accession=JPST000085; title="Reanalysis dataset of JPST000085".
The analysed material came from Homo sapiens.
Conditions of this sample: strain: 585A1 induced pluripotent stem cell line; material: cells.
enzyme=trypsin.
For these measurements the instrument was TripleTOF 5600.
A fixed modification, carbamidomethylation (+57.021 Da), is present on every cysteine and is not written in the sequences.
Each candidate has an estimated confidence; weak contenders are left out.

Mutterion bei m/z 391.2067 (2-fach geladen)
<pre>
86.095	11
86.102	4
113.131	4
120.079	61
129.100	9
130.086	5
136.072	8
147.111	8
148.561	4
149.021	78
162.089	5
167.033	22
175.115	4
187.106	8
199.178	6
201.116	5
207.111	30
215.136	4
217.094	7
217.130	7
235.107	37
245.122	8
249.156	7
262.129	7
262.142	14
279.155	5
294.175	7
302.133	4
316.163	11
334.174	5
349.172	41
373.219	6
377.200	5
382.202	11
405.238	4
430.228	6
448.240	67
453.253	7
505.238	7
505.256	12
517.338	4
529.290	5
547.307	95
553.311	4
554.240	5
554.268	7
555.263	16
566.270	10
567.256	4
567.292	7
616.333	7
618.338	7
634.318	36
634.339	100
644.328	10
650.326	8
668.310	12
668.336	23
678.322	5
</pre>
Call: FSVVSDK
How sure: confident
Not ruled out: none close
Modifications: none | Chemical formula: C35H56N8O12 | Theoretical neutral mass: 780.4018 Da | Intensity explained: 57% | Backbone bonds with an ion: 6 of 6 | Protein: FACT complex subunit SPT16 (SUPT16H, Q9Y5B9) | Protein positions: 257-263
Annotation:
147.111: y1+ +K
262.142: y2+ +D
349.172: y3+ +S
448.240: y4+ +V
547.307: y5+ +V
634.339: y6+ +S
235.107: b2+ +FS
334.174: b3+ +V
129.100: y1-H2O+
130.086: y1-NH3+
430.228: y4-H2O+
529.290: y5-H2O+
616.333: y6-H2O+
217.094: b2-H2O+
316.163: b3-H2O+
207.111: a2+
382.202: prec-H2O++
187.106: int(SV)
302.133: int(VSD)
120.079: immonium F